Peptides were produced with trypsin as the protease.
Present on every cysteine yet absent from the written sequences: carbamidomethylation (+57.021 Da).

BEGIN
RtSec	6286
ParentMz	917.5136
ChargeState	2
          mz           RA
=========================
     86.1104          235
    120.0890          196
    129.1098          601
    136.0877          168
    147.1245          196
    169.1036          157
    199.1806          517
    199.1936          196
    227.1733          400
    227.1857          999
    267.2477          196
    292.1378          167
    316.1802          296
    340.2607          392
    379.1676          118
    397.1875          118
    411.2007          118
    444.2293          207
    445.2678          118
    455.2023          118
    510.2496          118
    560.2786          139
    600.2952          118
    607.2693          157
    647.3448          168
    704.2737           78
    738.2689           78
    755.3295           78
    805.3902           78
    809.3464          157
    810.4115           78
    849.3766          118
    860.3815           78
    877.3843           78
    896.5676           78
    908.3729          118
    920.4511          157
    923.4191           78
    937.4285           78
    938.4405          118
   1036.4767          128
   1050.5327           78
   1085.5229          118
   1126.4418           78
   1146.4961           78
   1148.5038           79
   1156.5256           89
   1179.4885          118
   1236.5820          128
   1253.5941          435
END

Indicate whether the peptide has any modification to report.
Modifications to report: none.

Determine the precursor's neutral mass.
Multiplying (m/z − 1.00728) by 2 gives a neutral mass of 1833.013 Da.

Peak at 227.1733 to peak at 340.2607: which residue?
The separation is 113.0874, consistent with leucine or isoleucine (L/I) at residue mass 113.0841.

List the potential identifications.
ILLLKPAFQYSDNIAK
Chance of being right: 99%
Other contenders: none

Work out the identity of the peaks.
{"199.1806": "a2", "227.1733": "b2", "340.2607": "b3", "445.2678": "y4", "560.2786": "y5", "647.3448": "y6", "810.4115": "y7", "896.5676": "b8", "920.4511": "y8-H2O", "938.4405": "y8", "1085.5229": "y9", "1156.5256": "y10", "1236.5820": "y11-NH3", "1253.5941": "y11"}

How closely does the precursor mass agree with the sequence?
m/z (calc) = 917.5273; error = -14.9 ppm.